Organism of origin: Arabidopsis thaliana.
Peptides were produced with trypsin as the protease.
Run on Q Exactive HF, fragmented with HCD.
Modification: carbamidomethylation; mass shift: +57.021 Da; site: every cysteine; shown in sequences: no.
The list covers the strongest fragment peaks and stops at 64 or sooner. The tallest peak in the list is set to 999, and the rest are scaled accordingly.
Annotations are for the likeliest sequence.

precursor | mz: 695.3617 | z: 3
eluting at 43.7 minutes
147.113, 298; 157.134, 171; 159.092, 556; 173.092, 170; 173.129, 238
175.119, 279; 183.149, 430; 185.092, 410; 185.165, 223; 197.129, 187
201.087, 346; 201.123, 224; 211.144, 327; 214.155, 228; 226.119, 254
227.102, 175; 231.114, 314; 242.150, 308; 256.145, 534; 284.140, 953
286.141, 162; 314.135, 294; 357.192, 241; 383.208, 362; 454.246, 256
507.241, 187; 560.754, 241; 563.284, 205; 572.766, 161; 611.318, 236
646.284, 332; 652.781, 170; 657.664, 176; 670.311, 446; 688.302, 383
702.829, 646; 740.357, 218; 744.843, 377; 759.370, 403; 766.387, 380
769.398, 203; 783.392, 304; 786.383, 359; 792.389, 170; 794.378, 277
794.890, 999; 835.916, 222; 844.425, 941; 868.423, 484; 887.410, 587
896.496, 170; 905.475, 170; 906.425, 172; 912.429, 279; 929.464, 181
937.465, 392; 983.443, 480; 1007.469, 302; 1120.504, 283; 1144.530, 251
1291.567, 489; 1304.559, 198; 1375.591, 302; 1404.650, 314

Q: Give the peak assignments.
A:
175.119,y_1 +R
611.318,y_5
740.357,y_6 +E
868.423,y_7 +Q
983.443,y_8 +D
1120.504,y_9 +H
560.754,y_9^2+
1291.567,y_11 +GN
646.284,y_11^2+
1404.650,y_12 +L
702.829,y_12^2+
759.370,y_13^2+ +I
794.890,y_14^2+ +A
844.425,y_15^2+ +V
563.284,y_15^3+
937.465,y_16^2+ +W
657.664,y_17^3+ +P
211.144,b_2 +IP
786.383,y_14-17^2+
835.916,y_15-17^2+
183.149,a_2
256.145,int. PW-28
284.140,int. PW
357.192,int. WVA
383.208,int. PWV
454.246,int. PWVA
159.092,imm. W

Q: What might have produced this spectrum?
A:
1. IPWVAILGNHDQESTFTR | 99%